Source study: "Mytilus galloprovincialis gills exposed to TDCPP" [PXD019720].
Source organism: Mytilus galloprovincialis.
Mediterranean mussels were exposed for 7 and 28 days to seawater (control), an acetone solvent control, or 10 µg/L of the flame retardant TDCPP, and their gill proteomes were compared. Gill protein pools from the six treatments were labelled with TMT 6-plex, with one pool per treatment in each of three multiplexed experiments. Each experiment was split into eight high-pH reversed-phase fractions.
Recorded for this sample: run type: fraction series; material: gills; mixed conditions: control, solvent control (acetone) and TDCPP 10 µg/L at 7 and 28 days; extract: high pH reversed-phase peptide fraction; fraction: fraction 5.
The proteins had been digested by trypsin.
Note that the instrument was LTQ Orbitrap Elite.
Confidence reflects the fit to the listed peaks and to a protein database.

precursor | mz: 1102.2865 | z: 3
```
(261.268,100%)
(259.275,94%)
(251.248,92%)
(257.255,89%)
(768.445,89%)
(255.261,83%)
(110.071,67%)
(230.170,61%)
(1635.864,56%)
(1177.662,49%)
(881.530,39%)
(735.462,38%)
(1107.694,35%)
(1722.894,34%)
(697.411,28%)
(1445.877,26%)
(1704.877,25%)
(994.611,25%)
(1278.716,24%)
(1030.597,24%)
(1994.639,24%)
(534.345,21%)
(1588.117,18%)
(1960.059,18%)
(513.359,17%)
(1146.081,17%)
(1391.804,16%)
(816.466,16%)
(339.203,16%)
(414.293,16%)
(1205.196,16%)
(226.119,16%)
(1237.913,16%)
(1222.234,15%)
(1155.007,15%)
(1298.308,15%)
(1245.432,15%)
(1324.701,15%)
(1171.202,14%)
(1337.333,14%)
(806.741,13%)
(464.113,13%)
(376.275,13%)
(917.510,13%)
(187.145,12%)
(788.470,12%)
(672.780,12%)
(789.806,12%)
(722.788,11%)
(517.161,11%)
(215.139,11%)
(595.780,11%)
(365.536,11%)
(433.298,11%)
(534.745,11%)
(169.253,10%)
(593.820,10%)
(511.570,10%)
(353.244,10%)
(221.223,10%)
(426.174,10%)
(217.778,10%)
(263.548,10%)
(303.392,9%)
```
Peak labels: Imm-H = 110.071, a2+ = 187.145, b2+ = 215.139, tag ion = 230.170, PQI internal = 339.203, y1+ = 376.275, y2+ = 433.298, y3+ = 534.345, y4+ = 697.411, y5+ = 768.445, b5+ = 788.470, y6+ = 881.530, b6+ = 917.510, y7+ = 994.611, b7+ = 1030.597, y8+ = 1107.694, b8+ = 1177.662, b9+ = 1278.716, b10+ = 1391.804, y11+ = 1445.877, b12+ = 1635.864, b13-H2O+ = 1704.877, b13+ = 1722.894
Sequences that fit:
1. TITK[+229.1629]DELFTIEDSHPQIILIAYTGK[+229.1629]: 99%
Modifications: a TMT 6/10/11-plex tag on K4 and a TMT 6/10/11-plex tag on K25
Theoretical neutral mass: 3303.8372 Da
Precursor mass error: +0.1 ppm
Share of listed intensity explained: 42%
Cleavages seen: 18 of 24
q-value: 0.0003
Observed mass: 3303.838 Da